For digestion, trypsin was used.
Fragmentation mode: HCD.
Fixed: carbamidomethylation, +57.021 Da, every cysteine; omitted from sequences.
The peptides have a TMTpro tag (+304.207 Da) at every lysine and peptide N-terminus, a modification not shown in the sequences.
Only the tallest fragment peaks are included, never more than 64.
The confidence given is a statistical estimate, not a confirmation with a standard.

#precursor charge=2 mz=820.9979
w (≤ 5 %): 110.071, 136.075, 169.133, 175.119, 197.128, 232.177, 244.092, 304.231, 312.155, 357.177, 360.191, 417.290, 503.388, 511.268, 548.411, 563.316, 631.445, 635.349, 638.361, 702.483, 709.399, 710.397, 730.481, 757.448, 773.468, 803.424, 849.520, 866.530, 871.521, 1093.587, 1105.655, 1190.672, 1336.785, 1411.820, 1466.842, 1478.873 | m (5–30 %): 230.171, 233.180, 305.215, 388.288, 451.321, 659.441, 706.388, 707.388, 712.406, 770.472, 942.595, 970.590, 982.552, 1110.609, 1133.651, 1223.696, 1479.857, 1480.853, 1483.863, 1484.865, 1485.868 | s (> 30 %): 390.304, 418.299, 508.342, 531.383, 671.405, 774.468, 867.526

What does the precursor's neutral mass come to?
1639.981 Da, calculated as (m/z − 1.00728) × 2.

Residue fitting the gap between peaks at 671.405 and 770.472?
Here the gap is 99.067, a match for valine (V) with its residue mass of 99.068.

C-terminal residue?
Lysine, written K.

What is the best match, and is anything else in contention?
ILQDPVYGK
Reliability: 99%

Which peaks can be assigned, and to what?
451.32 → y1
508.34 → y2
671.41 → y3
770.47 → y4
867.53 → y5
982.55 → y6
1110.61 → y7
1223.70 → y8
418.30 → b1
531.38 → b2
659.44 → b3
774.47 → b4
871.52 → b5
970.59 → b6
1133.65 → b7
1190.67 → b8
1093.59 → y7-NH3
757.45 → b4-NH3
390.30 → a1
503.39 → a2
631.45 → a3
942.60 → a6
1105.66 → a7
169.13 → PV-CO internal
197.13 → PV internal
244.09 → QD internal
312.16 → DPV internal
357.18 → LQD internal
360.19 → PVY internal
136.08 → imm. Y
305.22 → intact tag

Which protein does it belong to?
Vacuolar protein sorting-associated protein 8 homolog (VPS8, Q8N3P4), residues 1193 to 1201.

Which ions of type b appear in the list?
b1, b2, b3, b4, b5, b6, b7 and b8.

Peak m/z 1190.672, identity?
Ion b8 is the peak at m/z 1190.672: the first 8 residues (ILQDPVYG), charge 1+.